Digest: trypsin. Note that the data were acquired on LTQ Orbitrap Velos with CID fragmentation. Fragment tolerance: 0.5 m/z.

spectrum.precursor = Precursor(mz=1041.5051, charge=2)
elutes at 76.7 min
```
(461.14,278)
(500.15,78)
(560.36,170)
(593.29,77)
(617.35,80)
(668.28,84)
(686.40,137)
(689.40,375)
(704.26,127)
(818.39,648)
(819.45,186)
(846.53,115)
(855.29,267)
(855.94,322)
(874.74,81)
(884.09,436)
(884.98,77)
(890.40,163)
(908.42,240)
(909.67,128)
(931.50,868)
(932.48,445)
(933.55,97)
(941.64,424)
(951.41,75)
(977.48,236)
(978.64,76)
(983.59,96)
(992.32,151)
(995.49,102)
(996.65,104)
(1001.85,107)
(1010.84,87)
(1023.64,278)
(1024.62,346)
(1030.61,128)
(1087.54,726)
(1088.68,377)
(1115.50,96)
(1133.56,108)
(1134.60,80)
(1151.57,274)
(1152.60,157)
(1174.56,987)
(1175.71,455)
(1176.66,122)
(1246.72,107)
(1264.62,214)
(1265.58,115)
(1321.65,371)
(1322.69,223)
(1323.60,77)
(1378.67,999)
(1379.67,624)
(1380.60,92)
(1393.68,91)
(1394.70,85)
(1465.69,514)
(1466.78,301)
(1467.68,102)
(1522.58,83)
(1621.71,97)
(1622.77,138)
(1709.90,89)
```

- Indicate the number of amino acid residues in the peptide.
  Residues: 20.

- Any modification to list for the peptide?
  No.

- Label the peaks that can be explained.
  461.14 (y4); 560.36 (y5); 617.35 (b6); 686.40 (b7-H2O); 689.40 (y6); 704.26 (b7); 818.39 (y7); 819.45 (y7 iso1); 846.53 (y16-H2O++); 884.09 (y17++); 890.40 (b9-H2O); 908.42 (b9); 931.50 (y8); 932.48 (y8 iso1); 941.64 (y18++); 977.48 (b10-H2O); 978.64 (b10-H2O iso1); 995.49 (b10); 1030.61 (y9); 1087.54 (y10); 1088.68 (y10 iso1); 1133.56 (b12-H2O); 1134.60 (b12-H2O iso1); 1151.57 (b12); 1152.60 (b12 iso1); 1174.56 (y11); 1175.71 (y11 iso1); 1264.62 (b13); 1265.58 (b13 iso1); 1321.65 (y12); 1322.69 (y12 iso1); 1378.67 (y13); 1379.67 (y13 iso1); 1393.68 (b14); 1394.70 (b14 iso1); 1465.69 (y14); 1466.78 (y14 iso1); 1522.58 (b15); 1621.71 (b16); 1709.90 (y16)

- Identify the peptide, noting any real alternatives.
  VTDGPFSGFSGVIEEVNAEK
Assignment confidence: very high, 99%
Other candidates: none close

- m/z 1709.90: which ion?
  Peak at m/z 1709.90, assigned y16: the last 16 residues (PFSGFSGVIEEVNAEK), charge 1+.

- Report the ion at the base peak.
  At m/z 1378.67: y13, corresponding to the last 13 residues (GFSGVIEEVNAEK), charge 1+.